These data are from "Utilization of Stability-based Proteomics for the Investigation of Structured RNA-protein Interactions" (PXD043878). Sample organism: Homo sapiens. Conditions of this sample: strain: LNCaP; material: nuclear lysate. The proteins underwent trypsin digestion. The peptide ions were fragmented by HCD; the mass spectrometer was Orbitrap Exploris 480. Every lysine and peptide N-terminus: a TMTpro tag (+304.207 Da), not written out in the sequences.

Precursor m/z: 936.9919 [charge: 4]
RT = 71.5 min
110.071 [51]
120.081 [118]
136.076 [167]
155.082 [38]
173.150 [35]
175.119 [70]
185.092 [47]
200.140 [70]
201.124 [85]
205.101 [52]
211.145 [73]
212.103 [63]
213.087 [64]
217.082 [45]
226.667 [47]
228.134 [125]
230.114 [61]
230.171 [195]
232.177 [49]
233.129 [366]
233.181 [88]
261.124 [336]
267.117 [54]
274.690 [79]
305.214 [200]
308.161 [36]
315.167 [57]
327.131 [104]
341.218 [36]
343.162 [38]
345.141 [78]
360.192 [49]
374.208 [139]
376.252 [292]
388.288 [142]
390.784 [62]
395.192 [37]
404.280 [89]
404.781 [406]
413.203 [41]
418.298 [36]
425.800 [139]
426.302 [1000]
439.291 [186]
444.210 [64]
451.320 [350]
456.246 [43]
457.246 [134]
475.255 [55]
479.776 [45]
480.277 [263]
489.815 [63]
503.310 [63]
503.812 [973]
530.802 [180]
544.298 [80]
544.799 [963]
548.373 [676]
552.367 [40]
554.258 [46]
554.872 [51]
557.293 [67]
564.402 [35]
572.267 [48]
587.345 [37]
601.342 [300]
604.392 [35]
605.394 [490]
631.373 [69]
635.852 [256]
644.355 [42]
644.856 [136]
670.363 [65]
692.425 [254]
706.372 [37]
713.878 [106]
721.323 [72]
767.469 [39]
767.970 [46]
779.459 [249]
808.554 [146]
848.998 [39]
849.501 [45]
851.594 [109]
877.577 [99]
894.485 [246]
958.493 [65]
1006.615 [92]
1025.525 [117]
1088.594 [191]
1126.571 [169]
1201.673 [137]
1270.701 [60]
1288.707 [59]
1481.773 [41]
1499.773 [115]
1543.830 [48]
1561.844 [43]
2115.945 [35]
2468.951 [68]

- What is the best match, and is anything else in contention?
  - AKC[+47.9847]ELSSSVQTDINLPYLTMDSSGPK - high

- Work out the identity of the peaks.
  136.076 [imm(Y)]; 155.082 [GP internal]; 200.140 [VQ-CO internal]; 201.124 [LS internal]; 211.145 [LP internal]; 212.103 [QT-H2O internal]; 217.082 [TD internal]; 228.134 [VQ internal]; 230.114 [QT internal]; 233.129 [PY-CO internal]; 261.124 [PY internal]; 274.690 [y2++]; 305.214 [tag ion]; 315.167 [SVQ internal]; 327.131 [QTD-H2O internal]; 341.218 [INL internal]; 343.162 [DIN internal]; 345.141 [QTD internal]; 374.208 [LPY internal]; 376.252 [b1]; 404.781 [b2++]; 444.210 [VQTD internal]; 451.320 [y1]; 456.246 [DINL internal]; 475.255 [PYLT internal]; 480.277 [b3++]; 544.799 [b4++]; 548.373 [y2]; 601.342 [b5++]; 605.394 [y3]; 635.852 [b6-H2O++]; 644.856 [b6++]; 692.425 [y4]; 721.323 [PYLTMD internal]; 779.459 [y5]; 808.554 [b2]; 894.485 [y6]; 1025.525 [y7]; 1088.594 [b4]; 1126.571 [y8]; 1201.673 [b5]; 1270.701 [b6-H2O]; 1288.707 [b6]; 1481.773 [y11-H2O]; 1499.773 [y11]; 1543.830 [b9-H2O]; 1561.844 [b9]

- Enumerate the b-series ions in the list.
  b1, b2, b3, b4, b5, b6 and b9.

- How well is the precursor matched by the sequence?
  Theoretical m/z = 936.9928, thus error = -0.9 ppm.

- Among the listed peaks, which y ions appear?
  y1, y2, y3, y4, y5, y6, y7, y8 and y11.

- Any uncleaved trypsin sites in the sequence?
  1 left uncut: after K2.